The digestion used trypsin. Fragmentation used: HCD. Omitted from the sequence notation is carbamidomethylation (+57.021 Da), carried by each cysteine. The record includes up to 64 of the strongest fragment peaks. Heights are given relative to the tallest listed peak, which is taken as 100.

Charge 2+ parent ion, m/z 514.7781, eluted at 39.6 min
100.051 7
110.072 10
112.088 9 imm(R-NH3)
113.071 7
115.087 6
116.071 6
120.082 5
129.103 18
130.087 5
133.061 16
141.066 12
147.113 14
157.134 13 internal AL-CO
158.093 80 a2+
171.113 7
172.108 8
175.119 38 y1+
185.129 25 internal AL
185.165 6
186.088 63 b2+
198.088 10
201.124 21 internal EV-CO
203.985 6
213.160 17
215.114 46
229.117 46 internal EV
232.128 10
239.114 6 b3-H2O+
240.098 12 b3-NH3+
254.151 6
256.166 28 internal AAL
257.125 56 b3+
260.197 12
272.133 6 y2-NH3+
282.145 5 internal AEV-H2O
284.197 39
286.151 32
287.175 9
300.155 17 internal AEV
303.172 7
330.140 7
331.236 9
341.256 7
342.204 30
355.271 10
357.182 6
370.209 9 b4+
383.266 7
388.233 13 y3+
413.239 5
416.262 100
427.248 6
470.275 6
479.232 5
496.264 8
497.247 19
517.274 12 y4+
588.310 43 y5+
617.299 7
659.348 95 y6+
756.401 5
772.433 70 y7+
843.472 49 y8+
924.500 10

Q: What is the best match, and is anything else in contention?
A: NAALAAEVNR
Est. probability: 0.99
Also possible: none close

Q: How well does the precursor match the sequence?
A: The expected m/z is 514.7778, making the error +0.6 ppm.